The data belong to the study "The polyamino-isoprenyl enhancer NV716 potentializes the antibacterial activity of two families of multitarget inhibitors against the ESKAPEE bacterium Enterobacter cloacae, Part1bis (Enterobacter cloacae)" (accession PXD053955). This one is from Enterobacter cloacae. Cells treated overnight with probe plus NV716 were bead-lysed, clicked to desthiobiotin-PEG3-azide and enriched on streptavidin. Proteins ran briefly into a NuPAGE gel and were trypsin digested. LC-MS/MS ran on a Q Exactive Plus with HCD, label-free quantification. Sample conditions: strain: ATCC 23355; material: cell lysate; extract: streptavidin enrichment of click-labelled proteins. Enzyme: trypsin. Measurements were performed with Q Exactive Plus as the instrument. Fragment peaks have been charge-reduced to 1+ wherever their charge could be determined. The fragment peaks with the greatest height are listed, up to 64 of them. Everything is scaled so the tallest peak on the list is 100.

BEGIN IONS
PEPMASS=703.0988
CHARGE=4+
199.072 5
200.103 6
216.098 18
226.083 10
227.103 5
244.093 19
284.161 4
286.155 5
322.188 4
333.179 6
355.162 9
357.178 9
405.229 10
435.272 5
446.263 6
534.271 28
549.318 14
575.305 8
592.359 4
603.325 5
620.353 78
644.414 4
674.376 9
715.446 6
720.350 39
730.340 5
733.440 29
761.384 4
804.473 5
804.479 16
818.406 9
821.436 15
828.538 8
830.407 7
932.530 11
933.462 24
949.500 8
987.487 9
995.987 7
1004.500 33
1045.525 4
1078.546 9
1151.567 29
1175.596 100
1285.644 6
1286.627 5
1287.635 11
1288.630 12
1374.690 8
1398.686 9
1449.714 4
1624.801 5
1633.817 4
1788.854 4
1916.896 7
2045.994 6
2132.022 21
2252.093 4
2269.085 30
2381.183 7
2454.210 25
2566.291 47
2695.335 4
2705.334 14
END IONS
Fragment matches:
ion	m/z
y3 +VMR	405.229
y4 +E	534.271
y5 +W	720.350
y7 +NV	933.462
y8 +A	1004.500
y10 +HF	1288.630
y15	1916.896
y17 +SK	2132.022
y18 +H	2269.085
y20+++ +AL	818.406
y21 +L	2566.291
y22 +E	2695.335
b2 +NE	244.093
b3 +L	357.178
b10	1151.567
b13++ +LEQ	761.384
b17++	995.987
b18++ +V	1045.525
y11-H2O	1398.686
b2-H2O	226.083
b15-NH3	1788.854
a2	216.098
internal-VW	286.155
internal-ALH	322.188
internal-LALH	435.272
Peptide call: NELALHSKEELEQHFANVWEVMR
Est. probability: 99%
Modified residues: none; Monoisotopic mass: 2808.3653 Da; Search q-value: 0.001; Stretches of unproven order: A4-L5, S7-K8, L11-Q13, H14-F15, V21-R23